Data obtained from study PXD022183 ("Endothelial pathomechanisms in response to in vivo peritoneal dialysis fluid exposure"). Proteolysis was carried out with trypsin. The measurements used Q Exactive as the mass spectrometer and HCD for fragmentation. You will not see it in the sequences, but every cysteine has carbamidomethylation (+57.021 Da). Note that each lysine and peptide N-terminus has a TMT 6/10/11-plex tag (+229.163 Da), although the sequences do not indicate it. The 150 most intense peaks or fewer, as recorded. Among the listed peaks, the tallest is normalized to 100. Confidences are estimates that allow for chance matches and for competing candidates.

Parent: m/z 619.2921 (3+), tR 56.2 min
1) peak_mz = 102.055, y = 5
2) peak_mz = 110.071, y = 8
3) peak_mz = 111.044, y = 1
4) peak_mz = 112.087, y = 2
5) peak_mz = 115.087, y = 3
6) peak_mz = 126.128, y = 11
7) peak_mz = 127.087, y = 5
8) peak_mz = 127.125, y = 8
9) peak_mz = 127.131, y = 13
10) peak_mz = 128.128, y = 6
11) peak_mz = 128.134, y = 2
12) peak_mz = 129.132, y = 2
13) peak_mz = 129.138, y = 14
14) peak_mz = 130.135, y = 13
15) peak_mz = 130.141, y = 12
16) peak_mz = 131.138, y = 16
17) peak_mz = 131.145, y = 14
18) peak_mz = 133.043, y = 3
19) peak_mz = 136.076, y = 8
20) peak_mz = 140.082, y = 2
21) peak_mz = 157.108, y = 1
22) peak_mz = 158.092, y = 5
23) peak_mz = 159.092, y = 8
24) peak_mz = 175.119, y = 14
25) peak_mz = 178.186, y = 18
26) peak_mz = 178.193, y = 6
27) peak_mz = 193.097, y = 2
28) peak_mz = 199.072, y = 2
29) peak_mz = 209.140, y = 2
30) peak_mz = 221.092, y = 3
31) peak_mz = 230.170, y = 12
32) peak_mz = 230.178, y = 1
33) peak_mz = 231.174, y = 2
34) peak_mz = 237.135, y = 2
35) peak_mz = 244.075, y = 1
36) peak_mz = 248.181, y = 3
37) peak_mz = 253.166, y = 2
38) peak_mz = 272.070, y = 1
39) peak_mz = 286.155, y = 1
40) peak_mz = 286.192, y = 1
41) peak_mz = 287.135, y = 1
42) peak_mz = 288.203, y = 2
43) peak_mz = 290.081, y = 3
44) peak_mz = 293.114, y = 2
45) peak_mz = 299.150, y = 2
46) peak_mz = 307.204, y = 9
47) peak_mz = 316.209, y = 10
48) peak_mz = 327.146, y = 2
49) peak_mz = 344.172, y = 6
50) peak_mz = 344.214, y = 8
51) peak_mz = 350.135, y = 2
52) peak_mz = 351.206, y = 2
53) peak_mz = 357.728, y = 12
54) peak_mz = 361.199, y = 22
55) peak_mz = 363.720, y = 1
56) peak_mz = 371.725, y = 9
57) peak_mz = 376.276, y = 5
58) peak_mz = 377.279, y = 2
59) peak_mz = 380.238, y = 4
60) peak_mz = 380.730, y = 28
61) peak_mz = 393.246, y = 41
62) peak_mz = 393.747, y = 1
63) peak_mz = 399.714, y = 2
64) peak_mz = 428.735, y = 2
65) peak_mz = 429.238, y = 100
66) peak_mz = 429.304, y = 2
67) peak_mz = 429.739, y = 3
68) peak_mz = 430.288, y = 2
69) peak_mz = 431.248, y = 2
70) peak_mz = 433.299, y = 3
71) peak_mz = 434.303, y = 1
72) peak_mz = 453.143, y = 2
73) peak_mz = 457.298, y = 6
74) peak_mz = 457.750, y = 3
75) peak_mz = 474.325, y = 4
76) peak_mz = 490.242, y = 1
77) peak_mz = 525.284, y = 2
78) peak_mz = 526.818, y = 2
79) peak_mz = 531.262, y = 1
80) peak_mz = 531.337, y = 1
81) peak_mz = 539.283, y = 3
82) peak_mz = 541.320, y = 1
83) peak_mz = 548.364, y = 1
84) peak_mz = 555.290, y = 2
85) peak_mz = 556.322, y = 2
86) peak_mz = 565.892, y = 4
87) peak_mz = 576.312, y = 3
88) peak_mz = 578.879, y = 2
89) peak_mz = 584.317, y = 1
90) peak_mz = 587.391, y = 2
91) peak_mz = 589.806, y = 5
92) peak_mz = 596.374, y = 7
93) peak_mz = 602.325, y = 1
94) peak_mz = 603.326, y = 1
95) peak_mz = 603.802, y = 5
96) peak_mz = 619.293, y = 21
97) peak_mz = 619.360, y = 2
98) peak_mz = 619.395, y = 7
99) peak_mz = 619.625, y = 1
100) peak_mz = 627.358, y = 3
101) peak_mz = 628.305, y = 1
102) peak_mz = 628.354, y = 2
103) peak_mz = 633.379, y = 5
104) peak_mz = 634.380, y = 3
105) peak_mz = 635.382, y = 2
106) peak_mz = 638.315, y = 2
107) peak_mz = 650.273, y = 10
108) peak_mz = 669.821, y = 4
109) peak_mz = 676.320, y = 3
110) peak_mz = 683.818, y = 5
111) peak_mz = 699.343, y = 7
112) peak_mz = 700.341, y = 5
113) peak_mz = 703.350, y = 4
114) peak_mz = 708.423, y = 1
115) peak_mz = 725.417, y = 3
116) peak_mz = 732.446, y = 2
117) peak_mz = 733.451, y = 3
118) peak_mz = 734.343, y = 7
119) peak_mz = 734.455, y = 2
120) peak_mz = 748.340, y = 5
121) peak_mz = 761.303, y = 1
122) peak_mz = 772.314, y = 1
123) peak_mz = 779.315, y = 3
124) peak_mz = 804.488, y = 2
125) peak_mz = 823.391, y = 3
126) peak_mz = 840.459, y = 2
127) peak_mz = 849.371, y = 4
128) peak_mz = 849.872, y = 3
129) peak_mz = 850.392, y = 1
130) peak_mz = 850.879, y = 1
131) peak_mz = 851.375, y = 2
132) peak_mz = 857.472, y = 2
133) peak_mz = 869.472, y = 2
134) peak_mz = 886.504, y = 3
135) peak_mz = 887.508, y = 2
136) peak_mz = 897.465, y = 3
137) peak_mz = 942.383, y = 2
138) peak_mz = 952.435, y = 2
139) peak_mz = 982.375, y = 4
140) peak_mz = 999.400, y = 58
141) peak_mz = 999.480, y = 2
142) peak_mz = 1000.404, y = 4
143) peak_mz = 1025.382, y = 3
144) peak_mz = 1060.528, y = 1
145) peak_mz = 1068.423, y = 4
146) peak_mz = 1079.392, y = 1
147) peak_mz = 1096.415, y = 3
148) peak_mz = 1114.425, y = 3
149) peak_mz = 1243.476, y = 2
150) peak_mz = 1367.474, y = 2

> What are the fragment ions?
y1 (175.119), y2 (361.199), y3 (490.242), y4 (650.273), y5 (779.315), y6 (942.383), y7 (999.400), y8 (1114.425), y9 (1243.476), b1 (344.214), b2 (457.298), b3²⁺ (307.204), b4²⁺ (371.725), b5 (857.472), b5²⁺ (429.238), b6²⁺ (457.750), b7²⁺ (539.283), b8²⁺ (603.802), b9²⁺ (683.818), b10²⁺ (748.340), y1-H2O (157.108), y1-NH3 (158.092), y2-NH3 (344.172), y5-H2O (761.303), y7-NH3 (982.375), y8-H2O (1096.415), b3-NH3 (596.374), b4-NH3 (725.417), b6-NH3 (897.465), b7-NH3 (1060.528), a2 (429.304), p³⁺ (619.293), GY-CO internal (193.097), GY internal (221.092), EC-H2O internal (272.070), EC internal (290.081), YE internal (293.114), GYE internal (350.135), YEC internal (453.143), immonium E (102.055), immonium R-NH3 (112.087), immonium C(cam) (133.043), immonium Y (136.076), immonium W (159.092), cleaved tag (230.170), reporter (126.128), reporter (127.125), reporter (127.131), reporter (128.128), reporter (128.134), reporter (129.132), reporter (129.138), reporter (130.135), reporter (130.141), reporter (131.138), reporter (131.145), cleaved tag M+1 (231.174), b5²⁺ M+1 (429.739), p³⁺ M+1 (619.625), y7 M+1 (1000.404)

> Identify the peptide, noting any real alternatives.
NLREN(deam)GYECEWR
Posterior probability: 0.99